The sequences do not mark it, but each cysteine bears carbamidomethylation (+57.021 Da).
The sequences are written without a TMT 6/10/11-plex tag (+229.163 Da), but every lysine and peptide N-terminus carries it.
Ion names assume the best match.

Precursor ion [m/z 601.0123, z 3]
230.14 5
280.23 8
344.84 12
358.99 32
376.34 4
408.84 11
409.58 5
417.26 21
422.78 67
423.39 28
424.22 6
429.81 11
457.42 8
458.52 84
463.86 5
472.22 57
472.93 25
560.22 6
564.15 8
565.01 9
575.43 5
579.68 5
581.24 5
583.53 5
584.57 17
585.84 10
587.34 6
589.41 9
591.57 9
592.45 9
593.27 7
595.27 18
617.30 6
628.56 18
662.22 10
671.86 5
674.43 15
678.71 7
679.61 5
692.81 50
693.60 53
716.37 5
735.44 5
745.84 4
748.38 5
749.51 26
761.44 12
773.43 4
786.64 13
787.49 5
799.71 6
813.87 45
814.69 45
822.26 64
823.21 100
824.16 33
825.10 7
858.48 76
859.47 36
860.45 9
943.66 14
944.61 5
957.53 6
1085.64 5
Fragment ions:
417.26  y3
617.30  y5
674.43  y6
761.44  y7
858.48  y8
429.81  y8^2+
957.53  y9
1085.64  y10
587.34  b1
358.99  b2^2+
422.78  b3^2+
943.66  b4
472.22  b4^2+
628.56  b8^2+
692.81  b9^2+
749.51  b10^2+
813.87  b11^2+
595.27  p-H2O^3+
859.47  y8 isotope
944.61  b4 isotope
Proposed sequence: KEQVPSGAELER (near certain)
Modified residues: only the fixed ones; Elemental formula: C72[13C]8H135N19[15N]2O25; Precursor error: +0.2 ppm; Intensity explained: 43%; Bond coverage: 11 of 11; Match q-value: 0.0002; Taxon: Homo sapiens; Stretches of unproven order: none

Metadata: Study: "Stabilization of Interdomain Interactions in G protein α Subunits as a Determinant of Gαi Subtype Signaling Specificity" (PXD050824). In terms of species, the sample is from Homo sapiens. The enzyme used for digestion was trypsin. How were the spectra acquired? On Orbitrap Fusion, using CID. Low-resolution MS/MS; allow 0.5 m/z on fragment masses.